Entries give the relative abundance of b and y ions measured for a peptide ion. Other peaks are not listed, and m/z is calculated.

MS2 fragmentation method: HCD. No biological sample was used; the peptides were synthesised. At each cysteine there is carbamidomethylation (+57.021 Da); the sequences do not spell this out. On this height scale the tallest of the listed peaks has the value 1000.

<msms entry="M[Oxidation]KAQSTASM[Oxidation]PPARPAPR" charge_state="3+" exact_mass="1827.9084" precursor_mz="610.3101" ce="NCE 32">
<moz>175.119 238.120 276.138 347.175 431.256 440.262 475.233 504.774 548.290 583.809 634.332 677.848 734.350 741.878 777.396 841.444</moz>
<h>20 30 310 240 60 30 50 20 90 140 240 610 20 600 1000 50</h>
<ann>"y1" "b4^2" "b2" "b3" "y8^2" "y4" "b4" "y9^2" "y10^2" "y11^2" "y12^2" "y13^2" "b7" "y14^2" "y15^2" "y16^2"</ann>
</msms>

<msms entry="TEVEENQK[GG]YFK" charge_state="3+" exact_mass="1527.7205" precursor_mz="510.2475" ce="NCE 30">
<moz>147.113 231.098 294.181 330.166 457.245 600.288 649.822 699.382 827.441 941.484 1070.526</moz>
<h>730 1000 460 140 540 220 220 410 130 190 280</h>
<ann>"y1" "b2" "y2" "b3" "y3" "y8^2" "y9^2" "y4" "y5" "y6" "y7"</ann>
</msms>

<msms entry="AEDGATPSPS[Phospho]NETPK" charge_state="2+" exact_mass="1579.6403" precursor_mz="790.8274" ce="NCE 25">
<moz>201.087 316.114 373.135 444.173 518.721 545.220 569.245 852.350 939.382 1036.435 1137.482 1208.520 1265.541 1380.568</moz>
<h>30 40 20 80 40 210 90 90 50 1000 210 20 30 20</h>
<ann>"b2" "b3" "b4" "b5" "y9^2" "b6" "y10^2" "y7" "y8" "y9" "y10" "y11" "y12" "y13"</ann>
</msms>

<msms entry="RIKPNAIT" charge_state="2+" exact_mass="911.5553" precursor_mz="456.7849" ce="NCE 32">
<moz>120.066 233.150 270.192 305.195 340.714 397.256 398.287 515.282 609.383 680.420 793.504</moz>
<h>178 133 244 89 1000 556 511 44 355 889 89</h>
<ann>"y1" "y2" "b2" "b5^2" "b6^2" "b7^2" "b3" "y5" "b5" "b6" "b7"</ann>
</msms>

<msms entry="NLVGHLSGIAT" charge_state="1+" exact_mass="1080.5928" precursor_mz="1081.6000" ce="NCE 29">
<moz>228.134 327.203 384.224 521.283 561.324 634.367 698.383 721.399 755.405 778.421 854.473 891.505 962.542 967.557</moz>
<h>80 50 30 810 50 980 230 450 360 510 170 1000 630 40</h>
<ann>"b2" "b3" "b4" "b5" "y6" "b6" "y7" "b7" "y8" "b8" "y9" "b9" "b10" "y10"</ann>
</msms>